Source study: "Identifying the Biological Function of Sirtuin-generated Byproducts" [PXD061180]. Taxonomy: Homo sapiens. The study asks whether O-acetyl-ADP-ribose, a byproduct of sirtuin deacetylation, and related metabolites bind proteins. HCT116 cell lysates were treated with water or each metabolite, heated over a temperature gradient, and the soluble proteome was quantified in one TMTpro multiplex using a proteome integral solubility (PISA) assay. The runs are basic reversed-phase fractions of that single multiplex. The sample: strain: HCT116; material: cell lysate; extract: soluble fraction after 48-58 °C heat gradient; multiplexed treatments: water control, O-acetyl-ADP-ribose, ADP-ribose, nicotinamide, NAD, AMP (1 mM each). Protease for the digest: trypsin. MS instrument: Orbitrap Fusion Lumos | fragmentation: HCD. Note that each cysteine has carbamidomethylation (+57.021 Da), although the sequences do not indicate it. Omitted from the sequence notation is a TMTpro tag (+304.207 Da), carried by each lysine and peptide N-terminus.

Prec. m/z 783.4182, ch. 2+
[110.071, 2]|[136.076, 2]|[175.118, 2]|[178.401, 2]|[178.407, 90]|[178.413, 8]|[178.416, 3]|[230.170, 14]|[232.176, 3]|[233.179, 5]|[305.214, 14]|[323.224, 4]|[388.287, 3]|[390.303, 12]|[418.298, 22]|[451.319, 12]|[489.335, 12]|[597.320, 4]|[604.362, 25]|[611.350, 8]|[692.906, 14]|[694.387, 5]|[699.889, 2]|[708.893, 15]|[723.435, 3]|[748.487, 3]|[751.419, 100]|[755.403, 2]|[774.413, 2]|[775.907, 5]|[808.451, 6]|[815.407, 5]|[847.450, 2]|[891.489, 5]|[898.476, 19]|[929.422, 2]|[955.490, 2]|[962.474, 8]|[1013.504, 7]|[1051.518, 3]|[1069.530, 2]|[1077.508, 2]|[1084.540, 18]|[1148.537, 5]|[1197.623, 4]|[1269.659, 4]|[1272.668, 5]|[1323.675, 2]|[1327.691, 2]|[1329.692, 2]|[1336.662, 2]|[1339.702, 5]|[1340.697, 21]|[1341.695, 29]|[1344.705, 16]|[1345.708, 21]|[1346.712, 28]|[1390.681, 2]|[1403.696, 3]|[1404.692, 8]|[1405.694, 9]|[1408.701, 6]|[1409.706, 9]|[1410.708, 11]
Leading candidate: IADFGM[Oxidation]CK (confidence 0.55); alternatively LADFGM[Oxidation]CK (confidence 0.40)
Measured neutral mass: 1564.822 Da
Annotation under the best match:
ion	m/z
precursor-CH4SO(2+)	751.42
b(3)	604.36
b(1)	418.30
y(5)-CH4SO	898.48
y(7)-CH4SO	1084.54
cleaved tag	305.21
a(1)	390.30
y(1)	451.32
b(2)	489.34
y(2)	611.35
y(5)	962.47
y(6)-CH4SO	1013.50
b(5)	808.45
y(7)	1148.54
y(3)-CH4SO	694.39
b(6)-CH4SO	891.49
y(4)	815.41
b(7)-CH4SO	1051.52
y(6)	1077.51
b(6)	955.49
precursor-H2O(2+)	774.41